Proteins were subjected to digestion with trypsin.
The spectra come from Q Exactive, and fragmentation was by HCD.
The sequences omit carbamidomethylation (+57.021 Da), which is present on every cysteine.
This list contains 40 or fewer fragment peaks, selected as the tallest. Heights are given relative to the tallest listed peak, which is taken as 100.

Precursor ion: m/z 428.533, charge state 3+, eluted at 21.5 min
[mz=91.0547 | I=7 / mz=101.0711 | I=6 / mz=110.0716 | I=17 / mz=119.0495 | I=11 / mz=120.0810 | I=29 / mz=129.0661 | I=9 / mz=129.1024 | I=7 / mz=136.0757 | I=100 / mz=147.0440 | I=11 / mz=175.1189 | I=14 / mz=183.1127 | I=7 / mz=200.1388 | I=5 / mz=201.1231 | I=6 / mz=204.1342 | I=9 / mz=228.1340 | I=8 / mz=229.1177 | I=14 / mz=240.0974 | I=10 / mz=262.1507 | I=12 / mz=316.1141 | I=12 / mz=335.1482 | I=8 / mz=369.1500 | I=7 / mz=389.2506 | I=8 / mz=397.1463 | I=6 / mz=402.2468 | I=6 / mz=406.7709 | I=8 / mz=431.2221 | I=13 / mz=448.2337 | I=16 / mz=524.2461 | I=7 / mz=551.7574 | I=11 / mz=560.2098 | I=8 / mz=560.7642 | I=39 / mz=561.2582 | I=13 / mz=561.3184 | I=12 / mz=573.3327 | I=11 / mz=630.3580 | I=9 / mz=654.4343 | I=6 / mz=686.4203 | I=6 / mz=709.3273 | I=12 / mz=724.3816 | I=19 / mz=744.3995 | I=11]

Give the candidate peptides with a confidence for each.
YGSDHYIICR, 99%

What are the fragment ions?
110.0716 = Imm-H, 136.0757 = Imm-Y, 175.1189 = y(1), 335.1482 = y(2), 397.1463 = int. GSDH, 431.2221 = y(6)++, 448.2337 = y(3), 551.7574 = y(9)-H2O++, 560.2098 = b(5), 560.7642 = y(9)++, 561.3184 = y(4), 724.3816 = y(5)

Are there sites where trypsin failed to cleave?
Missed sites: 0.